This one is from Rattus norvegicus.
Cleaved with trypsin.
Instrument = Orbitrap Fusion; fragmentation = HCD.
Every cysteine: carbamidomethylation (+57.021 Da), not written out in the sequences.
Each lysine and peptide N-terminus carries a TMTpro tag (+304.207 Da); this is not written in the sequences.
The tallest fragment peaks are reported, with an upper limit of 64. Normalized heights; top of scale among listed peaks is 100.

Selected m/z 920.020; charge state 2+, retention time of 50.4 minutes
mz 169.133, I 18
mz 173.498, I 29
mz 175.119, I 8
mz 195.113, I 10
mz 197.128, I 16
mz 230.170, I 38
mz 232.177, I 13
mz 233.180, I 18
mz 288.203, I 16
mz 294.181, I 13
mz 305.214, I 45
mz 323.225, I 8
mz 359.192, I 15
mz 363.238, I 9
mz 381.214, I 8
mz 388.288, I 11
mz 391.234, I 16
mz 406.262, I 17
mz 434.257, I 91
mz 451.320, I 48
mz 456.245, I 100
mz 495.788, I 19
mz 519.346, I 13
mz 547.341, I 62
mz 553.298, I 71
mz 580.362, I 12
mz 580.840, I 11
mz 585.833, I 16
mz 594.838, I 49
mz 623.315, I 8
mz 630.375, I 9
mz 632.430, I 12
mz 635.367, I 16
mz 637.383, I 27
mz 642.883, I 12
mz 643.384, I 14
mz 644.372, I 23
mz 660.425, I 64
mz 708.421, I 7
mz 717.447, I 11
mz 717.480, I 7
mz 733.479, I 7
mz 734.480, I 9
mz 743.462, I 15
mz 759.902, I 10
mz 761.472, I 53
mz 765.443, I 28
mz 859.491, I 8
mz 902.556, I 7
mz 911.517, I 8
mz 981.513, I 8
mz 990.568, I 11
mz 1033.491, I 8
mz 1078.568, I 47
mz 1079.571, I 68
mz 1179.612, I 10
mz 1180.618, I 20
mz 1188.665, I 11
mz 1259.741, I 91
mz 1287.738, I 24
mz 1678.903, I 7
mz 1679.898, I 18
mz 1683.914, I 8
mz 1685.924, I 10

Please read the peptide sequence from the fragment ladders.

The precursor ion at m/z 920.020 carries charge 2+, so its neutral mass is 1838.025 Da.

With water plus a proton (19.018) as the starting point, the y ladder from the C-terminus reads:
y1 451.320: +432.302 = K(+304.21)
y2 580.362: +129.042 = E
y3 637.383: +57.021 = G
y4 708.421: +71.038 = A
y5 765.443: +57.022 = G
y7 981.513: +216.070 = a gap, perhaps D + T, or E + S
y8 1078.568: +97.055 = P
y9 1179.612: +101.044 = T
What is left from the last y ion to MH+: 659.42 = a gap of unknown composition

b series from the N-terminal end, starting value H+ (1.007):
b1 434.257: +433.250 = E with the terminal +304.21
b2 547.341: +113.084 = L/I
b3 660.425: +113.084 = L/I
b4 761.472: +101.047 = T

Reading, N- to C-terminus: ELLTP[gap 216.070]GAGEK (unresolved stretches are given as masses). Leu and Ile weigh the same, so both are written L.

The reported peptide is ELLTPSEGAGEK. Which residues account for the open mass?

216.070 Da is SE, whose residues add up to 216.075.
The peptide's calculated mass is 1838.028 Da.

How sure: 99%
Annotated peaks:
| m/z | ion |
|---|---|
| 451.320 | y1 |
| 580.362 | y2 |
| 637.383 | y3 |
| 708.421 | y4 |
| 765.443 | y5 |
| 981.513 | y7 |
| 1078.568 | y8 |
| 1179.612 | y9 |
| 434.257 | b1 |
| 547.341 | b2 |
| 660.425 | b3 |
| 761.472 | b4 |
| 743.462 | b4-H2O |
| 406.262 | a1 |
| 519.346 | a2 |
| 632.430 | a3 |
| 733.479 | a4 |
| 305.214 | cleaved tag |